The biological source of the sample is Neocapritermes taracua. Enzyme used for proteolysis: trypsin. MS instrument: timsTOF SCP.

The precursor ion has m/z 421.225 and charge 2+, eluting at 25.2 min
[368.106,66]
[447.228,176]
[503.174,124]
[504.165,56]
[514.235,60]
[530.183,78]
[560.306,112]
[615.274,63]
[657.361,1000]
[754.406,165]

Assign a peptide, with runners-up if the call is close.
SPPLSQGR
Assignment confidence: secure

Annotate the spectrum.
y_4+ 447.228 | y_5+ 560.306 | y_6+ 657.361 | y_7+ 754.406

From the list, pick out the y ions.
y4, y5, y6 and y7.